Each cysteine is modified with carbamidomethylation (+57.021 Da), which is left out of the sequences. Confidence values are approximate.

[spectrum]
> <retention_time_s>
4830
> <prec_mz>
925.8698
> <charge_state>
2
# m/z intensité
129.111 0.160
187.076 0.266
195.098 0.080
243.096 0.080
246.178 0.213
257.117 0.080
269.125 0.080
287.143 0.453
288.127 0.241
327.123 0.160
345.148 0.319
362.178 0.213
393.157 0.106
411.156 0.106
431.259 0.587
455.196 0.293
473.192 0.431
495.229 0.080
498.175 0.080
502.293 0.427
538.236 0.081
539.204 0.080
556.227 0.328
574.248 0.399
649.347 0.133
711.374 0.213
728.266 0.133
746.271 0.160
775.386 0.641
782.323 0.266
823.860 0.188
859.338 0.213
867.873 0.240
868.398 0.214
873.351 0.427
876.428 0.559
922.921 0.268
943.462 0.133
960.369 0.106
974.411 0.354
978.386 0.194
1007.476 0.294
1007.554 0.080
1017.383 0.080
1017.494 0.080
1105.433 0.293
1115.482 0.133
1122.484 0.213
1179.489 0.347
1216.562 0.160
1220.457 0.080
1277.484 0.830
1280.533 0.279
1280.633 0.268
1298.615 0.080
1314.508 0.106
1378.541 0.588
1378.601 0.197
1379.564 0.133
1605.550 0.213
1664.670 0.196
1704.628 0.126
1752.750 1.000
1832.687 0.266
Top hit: DATGQTGDMTGS(+79.97)M(+15.99)AGQVK (prob. 99%)
PTMs: phosphorylation on S12 and oxidation on M13
Chemical formula: C68H116N21O33PS2
Precursor error: +1.5 ppm
Intensity explained: 53%
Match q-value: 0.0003
Neutral mass: 1849.725 Da
Order not fixed by the main ion series: D1-A2, G4-Q5, G11-M13, G15-Q16
Interpreted peaks: y2 at 246.178, y4 at 431.259, b5-H2O at 455.196, b5 at 473.192, y5 at 502.293, b6-H2O at 556.227, b6 at 574.248, y8-H3PO4 at 775.386, y15++ at 782.323, b9-H2O at 859.338, y8 at 873.351, y9-H3PO4 at 876.428, b10-H2O at 960.369, y9 at 974.411, b10 at 978.386, y10-H3PO4 at 1007.476, b11-H2O at 1017.383, y10 at 1105.433, y11-H3PO4 at 1122.484, y11 at 1220.457, y12 at 1277.484, y13 at 1378.541, b16 at 1605.550, y16 at 1664.670, b17 at 1704.628

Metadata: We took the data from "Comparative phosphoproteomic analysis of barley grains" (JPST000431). Conditions of this sample: organism: Hordeum vulgare; material: seed embryo; extract: phosphopeptide enrichment (HAMMOC). Protease for the digest: trypsin. Acquisition instrument: TripleTOF 5600.